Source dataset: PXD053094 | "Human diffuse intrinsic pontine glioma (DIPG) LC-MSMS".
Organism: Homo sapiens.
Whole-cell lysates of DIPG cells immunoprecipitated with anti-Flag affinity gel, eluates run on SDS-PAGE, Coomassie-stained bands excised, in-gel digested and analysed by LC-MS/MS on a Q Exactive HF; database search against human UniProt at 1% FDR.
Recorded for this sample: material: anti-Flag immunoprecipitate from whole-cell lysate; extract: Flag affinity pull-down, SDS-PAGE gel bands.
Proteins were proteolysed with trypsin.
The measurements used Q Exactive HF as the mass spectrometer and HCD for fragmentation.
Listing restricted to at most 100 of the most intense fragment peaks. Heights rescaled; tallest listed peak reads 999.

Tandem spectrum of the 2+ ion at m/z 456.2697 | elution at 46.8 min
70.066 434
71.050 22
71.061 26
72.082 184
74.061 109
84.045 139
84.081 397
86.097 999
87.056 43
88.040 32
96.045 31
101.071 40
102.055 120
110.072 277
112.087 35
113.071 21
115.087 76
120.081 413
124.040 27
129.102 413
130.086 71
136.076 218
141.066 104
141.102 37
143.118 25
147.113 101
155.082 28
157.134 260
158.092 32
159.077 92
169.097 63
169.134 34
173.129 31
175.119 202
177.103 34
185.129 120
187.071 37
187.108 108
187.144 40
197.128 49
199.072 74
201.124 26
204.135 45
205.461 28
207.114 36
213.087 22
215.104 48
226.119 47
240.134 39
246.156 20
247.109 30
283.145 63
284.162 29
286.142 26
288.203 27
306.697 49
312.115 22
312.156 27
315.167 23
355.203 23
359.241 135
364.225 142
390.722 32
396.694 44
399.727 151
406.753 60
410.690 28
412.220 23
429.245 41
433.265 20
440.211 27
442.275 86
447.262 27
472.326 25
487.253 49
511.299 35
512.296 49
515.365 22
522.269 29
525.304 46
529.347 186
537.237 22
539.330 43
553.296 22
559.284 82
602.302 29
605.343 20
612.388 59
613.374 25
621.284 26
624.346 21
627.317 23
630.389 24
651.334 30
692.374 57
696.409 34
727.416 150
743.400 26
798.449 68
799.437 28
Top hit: DPLNLALR
Probability correct: 65%
Precursor neutral mass: 910.525 Da
Peak identities:
70.066  imm P
86.097  imm L/I
87.056  imm N
88.040  a1
112.087  imm R-NH3
158.092  y1-NH3
175.119  y1
213.087  b2
288.203  y2
359.241  y3
412.220  a4
440.211  b4
447.262  prec-H2O^2
472.326  y4
525.304  a5
553.296  b5